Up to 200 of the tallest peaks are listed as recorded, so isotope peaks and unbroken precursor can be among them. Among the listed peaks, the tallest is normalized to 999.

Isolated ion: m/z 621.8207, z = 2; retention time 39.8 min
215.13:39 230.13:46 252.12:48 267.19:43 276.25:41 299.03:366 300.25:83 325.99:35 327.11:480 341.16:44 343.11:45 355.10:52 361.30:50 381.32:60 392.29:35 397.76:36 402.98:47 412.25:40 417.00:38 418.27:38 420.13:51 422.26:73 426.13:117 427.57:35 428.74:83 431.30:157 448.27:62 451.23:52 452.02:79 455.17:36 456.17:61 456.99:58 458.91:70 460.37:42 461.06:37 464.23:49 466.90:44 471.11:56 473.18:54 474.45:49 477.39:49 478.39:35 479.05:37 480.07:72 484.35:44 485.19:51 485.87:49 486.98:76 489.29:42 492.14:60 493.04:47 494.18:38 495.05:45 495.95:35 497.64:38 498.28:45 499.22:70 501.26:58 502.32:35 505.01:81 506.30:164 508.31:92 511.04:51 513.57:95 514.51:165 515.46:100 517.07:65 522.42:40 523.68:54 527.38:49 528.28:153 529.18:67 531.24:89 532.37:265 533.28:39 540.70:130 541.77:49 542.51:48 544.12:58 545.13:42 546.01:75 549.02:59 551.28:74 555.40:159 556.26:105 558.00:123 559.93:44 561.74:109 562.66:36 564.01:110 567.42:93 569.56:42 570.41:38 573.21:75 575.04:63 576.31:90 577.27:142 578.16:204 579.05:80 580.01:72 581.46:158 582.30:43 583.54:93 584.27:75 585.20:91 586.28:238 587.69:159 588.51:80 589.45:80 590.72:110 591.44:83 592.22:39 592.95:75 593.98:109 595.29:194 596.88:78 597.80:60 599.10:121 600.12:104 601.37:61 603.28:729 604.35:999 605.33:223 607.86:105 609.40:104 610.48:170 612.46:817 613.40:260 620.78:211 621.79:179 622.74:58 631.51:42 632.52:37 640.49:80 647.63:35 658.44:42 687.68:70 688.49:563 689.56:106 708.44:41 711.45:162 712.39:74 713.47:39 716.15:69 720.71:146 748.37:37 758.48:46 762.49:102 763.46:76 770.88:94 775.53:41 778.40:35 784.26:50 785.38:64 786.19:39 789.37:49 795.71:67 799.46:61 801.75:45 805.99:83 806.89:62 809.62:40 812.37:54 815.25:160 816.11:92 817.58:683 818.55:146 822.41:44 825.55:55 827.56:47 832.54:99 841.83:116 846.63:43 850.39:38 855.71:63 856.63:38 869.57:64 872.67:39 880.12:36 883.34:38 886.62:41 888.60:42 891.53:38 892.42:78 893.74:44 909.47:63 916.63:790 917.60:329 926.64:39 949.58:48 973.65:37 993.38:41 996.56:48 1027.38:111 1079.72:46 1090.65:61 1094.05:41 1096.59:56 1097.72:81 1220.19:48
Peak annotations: 431.30 y5; 532.37 y6; 631.51 y7; 688.49 y8; 817.58 y9; 916.63 y10; 1079.72 y11; 327.11 b2; 555.40 b4; 612.46 b5; 711.45 b6; 869.57 b8; 1096.59 b11; 527.38 a4; 533.28 y6 13C; 613.40 b5 13C; 689.56 y8 13C; 712.39 b6 13C; 818.55 y9 13C; 917.60 y10 13C
Possible identities:
1. YYVEGVTGGAVK, high, 99%
Monoisotopic mass: 1241.6292 Da
Precursor mass error: -1.9 ppm
Matched intensity: 27%
Backbone bonds with an ion: 9 of 11
Protein's organism: Butyrivibrio fibrisolvens
Observed mass: 1241.627 Da

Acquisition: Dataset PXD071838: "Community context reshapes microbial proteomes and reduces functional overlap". The peptides result from digestion with trypsin. Fragmentation was done with CID. Fragments were measured at unit resolution, so match them within 0.5 m/z.